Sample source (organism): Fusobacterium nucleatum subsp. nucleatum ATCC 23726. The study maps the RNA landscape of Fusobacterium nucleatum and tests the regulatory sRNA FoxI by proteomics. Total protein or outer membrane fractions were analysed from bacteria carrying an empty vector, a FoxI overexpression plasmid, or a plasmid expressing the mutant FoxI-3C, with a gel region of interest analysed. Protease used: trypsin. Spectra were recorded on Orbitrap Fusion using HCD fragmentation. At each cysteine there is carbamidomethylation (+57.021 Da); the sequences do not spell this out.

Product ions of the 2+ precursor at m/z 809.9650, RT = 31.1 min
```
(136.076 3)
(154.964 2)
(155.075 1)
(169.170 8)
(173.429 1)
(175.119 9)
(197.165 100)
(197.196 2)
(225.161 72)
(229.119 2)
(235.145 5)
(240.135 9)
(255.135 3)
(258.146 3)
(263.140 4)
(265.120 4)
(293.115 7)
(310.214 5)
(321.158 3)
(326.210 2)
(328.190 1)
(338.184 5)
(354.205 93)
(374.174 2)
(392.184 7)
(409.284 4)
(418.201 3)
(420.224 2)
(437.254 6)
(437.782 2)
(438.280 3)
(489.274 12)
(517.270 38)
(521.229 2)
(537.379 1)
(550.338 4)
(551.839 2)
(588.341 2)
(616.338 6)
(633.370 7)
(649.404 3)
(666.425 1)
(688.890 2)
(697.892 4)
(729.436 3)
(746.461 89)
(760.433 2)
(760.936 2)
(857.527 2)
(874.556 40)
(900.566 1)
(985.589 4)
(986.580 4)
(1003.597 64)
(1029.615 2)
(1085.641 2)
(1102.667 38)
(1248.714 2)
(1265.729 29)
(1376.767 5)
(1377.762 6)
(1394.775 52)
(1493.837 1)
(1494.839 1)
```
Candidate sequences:
1) (+26)-VVEYVEKPVIVYR (85%)
PTMs: an acetaldehyde adduct on the N-terminus
Precursor mass error: +1.5 ppm
Intensity explained: 96%
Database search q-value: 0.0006
Source protein: Major outer membrane protein (HMPREF0397_1003, D5RCR8)
Organism: Fusobacterium nucleatum
Observed mass: 1617.915 Da
Assignments:
175.12,y1 +R
338.18,y2 +Y
437.25,y3 +V
550.34,y4 +I
649.40,y5 +V
746.46,y6 +P
874.56,y7 +K
437.78,y7^2+
1003.60,y8 +E
1102.67,y9 +V
551.84,y9^2+
1265.73,y10 +Y
633.37,y10^2+
1394.78,y11 +E
697.89,y11^2+
1493.84,y12 +V
225.16,b2 +(+26)-VV
354.21,b3 +E
517.27,b4 +Y
616.34,b5 +V
321.16,y2-NH3
420.22,y3-NH3
729.44,y6-NH3
857.53,y7-NH3
985.59,y8-H2O
986.58,y8-NH3
1085.64,y9-NH3
1248.71,y10-NH3
1376.77,y11-H2O
1377.76,y11-NH3
688.89,y11-H2O^2+
197.17,a2
326.21,a3
489.27,a4
588.34,a5
229.12,int(VE)
235.15,int(YV-CO)
240.14,int(EK-H2O)
258.15,int(EK)
263.14,int(YV)
265.12,int(EY-CO)
293.12,int(EY)
310.21,int(PVI)
374.17,int(VEY-H2O)
392.18,int(VEY)
409.28,int(PVIV)
521.23,int(EYVE)
136.08,immonium Y
1494.84,y12 iso1